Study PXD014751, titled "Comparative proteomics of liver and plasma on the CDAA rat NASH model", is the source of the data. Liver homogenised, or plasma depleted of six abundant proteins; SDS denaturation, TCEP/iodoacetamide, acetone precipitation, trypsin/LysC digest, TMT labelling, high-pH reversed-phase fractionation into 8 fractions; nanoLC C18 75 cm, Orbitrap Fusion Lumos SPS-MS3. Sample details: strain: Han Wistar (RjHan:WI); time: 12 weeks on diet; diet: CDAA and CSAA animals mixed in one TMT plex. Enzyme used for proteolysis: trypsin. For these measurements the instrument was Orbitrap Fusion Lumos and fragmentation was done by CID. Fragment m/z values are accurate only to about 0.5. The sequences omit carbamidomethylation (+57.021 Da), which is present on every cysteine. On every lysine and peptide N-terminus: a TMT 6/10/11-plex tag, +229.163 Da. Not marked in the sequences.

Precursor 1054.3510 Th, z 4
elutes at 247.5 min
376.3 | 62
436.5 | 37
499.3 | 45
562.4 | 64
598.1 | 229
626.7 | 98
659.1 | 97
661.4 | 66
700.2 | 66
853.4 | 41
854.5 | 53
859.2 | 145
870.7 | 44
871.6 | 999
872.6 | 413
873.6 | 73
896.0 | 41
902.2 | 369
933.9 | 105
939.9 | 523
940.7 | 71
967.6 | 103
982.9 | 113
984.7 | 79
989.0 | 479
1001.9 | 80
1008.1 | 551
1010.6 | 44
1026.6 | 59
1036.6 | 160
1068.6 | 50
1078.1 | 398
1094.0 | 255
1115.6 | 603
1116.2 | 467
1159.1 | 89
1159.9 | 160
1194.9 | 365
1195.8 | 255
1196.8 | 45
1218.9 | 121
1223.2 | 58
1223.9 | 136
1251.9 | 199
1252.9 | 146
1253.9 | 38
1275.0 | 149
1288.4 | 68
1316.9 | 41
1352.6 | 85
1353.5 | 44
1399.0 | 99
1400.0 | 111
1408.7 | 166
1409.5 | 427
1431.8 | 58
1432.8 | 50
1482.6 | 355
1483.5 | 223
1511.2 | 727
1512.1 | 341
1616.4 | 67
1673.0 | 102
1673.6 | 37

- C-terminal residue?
  K, that is, lysine.

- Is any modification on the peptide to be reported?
  No, nothing to report.

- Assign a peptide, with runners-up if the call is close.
  YIAPTILTDVDPNSKVMQEEIFGPILPIVSVK [99%]

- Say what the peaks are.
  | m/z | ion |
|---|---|
| 376.3 | y1 |
| 562.4 | y3 |
| 661.4 | y4 |
| 871.6 | y6 |
| 436.5 | y6^2+ |
| 984.7 | y7 |
| 1194.9 | y9 |
| 598.1 | y9^2+ |
| 1251.9 | y10 |
| 626.7 | y10^2+ |
| 1399.0 | y11 |
| 700.2 | y11^2+ |
| 1275.0 | y31^3+ |
| 1001.9 | b7 |
| 1316.9 | b10 |
| 659.1 | b10^2+ |
| 1431.8 | b11 |
| 1094.0 | b16^2+ |
| 1159.1 | b17^2+ |
| 1223.2 | b18^2+ |
| 1352.6 | b20^2+ |
| 1408.7 | b21^2+ |
| 1482.6 | b22^2+ |
| 1511.2 | b23^2+ |
| 854.5 | y6-17 |
| 870.7 | b6-18 |
| 1400.0 | b21-18^2+ |
| 872.6 | y6 isotope |
| 1195.8 | y9 isotope |
| 1252.9 | y10 isotope |
| 1432.8 | b11 isotope |

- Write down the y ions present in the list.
  y1, y3, y4, y6, y7, y9, y10, y11 and y31.

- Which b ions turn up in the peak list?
  b7, b10, b11, b16, b17, b18, b20, b21, b22 and b23.

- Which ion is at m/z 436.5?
  Assignment for m/z 436.5: y6^2+, i.e. the last 6 residues (PIVSVK), charge 2+.